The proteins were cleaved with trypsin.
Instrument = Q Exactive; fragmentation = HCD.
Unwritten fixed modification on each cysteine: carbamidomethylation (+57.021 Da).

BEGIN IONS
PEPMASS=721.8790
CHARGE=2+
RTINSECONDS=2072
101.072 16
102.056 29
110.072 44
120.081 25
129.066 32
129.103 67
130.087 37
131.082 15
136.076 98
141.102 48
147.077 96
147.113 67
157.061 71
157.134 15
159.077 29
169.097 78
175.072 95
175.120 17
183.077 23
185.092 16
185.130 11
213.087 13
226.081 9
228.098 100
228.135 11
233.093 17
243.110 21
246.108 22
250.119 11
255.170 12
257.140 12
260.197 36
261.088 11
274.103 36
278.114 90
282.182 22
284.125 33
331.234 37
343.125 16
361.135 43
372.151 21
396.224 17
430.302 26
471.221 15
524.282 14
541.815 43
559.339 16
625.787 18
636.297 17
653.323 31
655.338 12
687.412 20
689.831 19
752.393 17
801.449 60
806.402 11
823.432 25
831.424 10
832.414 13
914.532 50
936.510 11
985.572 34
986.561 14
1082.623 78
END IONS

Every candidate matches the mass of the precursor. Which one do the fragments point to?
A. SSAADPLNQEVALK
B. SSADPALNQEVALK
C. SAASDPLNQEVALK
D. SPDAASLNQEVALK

Option B.

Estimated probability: 99%
Annotation:
mz,ion
147.11,y1
260.20,y2
331.23,y3
430.30,y4
801.45,y7
914.53,y8
985.57,y9
1082.62,y10
541.82,y10++
175.07,b2
246.11,b3
361.14,b4
129.10,y1-H2O
130.09,y1-NH3
157.06,b2-H2O
228.10,b3-H2O
343.13,b4-H2O
147.08,a2
131.08,int. SA-CO
141.10,int. PA-CO
157.13,int. AL-CO
159.08,int. SA
169.10,int. PA
185.09,int. DP-CO
185.13,int. AL
213.09,int. DP
228.14,int. LN
243.11,int. NQ
274.10,int. SAD
282.18,int. PAL
284.13,int. ADP
372.15,int. NQE
396.22,int. PALN
471.22,int. NQEV
524.28,int. PALNQ
653.32,int. PALNQE
101.07,Imm-Q
102.06,Imm-E